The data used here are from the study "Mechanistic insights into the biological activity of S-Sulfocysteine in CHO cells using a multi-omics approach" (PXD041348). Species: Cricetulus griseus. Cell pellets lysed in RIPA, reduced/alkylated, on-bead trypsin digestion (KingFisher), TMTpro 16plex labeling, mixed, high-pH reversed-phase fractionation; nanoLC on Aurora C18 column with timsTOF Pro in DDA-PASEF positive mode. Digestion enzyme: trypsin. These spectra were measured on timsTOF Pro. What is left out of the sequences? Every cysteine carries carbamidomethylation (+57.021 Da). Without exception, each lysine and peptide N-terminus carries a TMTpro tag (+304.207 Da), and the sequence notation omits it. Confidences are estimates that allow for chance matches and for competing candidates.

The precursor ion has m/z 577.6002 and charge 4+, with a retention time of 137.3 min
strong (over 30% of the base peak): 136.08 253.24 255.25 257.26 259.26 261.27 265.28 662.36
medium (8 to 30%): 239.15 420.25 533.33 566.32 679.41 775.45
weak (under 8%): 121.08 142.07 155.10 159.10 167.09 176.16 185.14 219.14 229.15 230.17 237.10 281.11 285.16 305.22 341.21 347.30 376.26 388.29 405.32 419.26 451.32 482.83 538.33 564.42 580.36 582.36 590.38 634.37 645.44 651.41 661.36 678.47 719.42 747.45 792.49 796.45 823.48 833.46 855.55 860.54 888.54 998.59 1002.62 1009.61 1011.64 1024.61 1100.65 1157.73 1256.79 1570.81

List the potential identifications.
DIELLYPFKEK (confidence 99%)

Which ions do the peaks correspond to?
imm. Y at 136.08 | b1 at 420.25 | y1 at 451.32 | b2 at 533.33 | y2 at 580.36 | a3 at 634.37 | b3 at 662.36 | a4 at 747.45 | b4 at 775.45 | a5 at 860.54 | b5 at 888.54 | y5 at 1256.79